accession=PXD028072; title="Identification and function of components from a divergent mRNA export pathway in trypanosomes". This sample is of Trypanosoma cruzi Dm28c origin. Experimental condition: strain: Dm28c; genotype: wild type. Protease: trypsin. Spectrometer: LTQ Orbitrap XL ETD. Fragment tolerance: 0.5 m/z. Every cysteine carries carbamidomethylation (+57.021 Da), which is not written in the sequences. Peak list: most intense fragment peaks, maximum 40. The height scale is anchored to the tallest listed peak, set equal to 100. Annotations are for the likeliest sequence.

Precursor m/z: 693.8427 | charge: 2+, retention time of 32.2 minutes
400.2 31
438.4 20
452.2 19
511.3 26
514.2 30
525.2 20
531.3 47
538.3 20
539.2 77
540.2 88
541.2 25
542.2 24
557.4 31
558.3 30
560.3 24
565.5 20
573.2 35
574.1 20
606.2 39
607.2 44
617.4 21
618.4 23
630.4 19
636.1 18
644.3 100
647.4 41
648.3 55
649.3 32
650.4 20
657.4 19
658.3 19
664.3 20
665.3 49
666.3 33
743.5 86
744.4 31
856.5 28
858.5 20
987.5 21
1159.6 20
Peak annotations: 531.3 [y4], 743.5 [y6 +VL], 858.5 [y7 +D], 987.5 [y8 +E], 1159.6 [y10 +GD], 658.3 [y11++ +R], 400.2 [b4], 856.5 [b8], 511.3 [b5-H2O], 644.3 [b6 or y5], 744.4 [y6 iso1]
First choice: ARGDEDVLPVCR (confident)
Molecular formula: C56H95N19O20S | Calculated mass: 1385.6721 Da | Matched intensity: 32% | Taxon: Trypanosoma cruzi | Neutral mass: 1385.671 Da